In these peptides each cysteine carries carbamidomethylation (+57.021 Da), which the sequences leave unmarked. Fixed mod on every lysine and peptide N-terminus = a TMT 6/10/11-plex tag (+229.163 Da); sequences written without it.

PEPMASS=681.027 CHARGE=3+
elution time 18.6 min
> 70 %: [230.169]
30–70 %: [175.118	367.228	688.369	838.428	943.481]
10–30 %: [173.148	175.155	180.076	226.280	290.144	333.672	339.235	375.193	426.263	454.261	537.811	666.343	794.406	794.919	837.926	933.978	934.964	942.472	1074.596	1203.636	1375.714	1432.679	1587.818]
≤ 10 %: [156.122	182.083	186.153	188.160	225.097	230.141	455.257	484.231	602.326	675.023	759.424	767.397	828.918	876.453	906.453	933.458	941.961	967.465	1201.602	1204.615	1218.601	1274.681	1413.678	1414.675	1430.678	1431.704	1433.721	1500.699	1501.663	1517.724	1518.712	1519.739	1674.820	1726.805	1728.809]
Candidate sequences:
#1 HSPDTAEGQLKEDR, probability 99%
Formula: C80[13C]8H143N23[15N]2O30
Source protein: Rapamycin-insensitive companion of mTOR (RICTOR, Q6R327)
Protein's organism: Homo sapiens
Neutral mass: 2040.059 Da
Order not fixed by the main ion series: P3-D4, G8-E12
Fragment matches:
  230.169 intact tag
  175.118 y(1)
  367.228 b(1)
  838.428 b(6)
  688.369 y(10)^2
  454.261 b(2)
  537.811 y(7)^2
  837.926 y(13)^2
  666.343 b(4)
  794.406 y(12)^2
  290.144 y(2)
  339.235 a(1)
  1587.818 y(12)
  933.978 b(13)^2
  375.193 b(5)-H2O^2
  1203.636 y(8)
  333.672 b(4)^2
  1375.714 y(10)
  1074.596 y(7)
  426.263 a(2)
  675.023 precursor-H2O^3
  759.424 y(4)-NH3
  876.453 b(12)^2
  602.326 y(8)^2
  1674.820 y(13)
  967.465 b(7)
  1274.681 y(9)
  484.231 b(7)^2
  767.397 b(5)
  828.918 y(13)-H2O^2

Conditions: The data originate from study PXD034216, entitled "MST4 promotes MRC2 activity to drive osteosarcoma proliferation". Species sampled: Homo sapiens. Experimental condition: strain: SaOS-2; material: osteosarcoma cells; tmt mix: MST4 overexpression and empty vector control, three replicates each. Cleaved with trypsin. Measured on Orbitrap Fusion (HCD).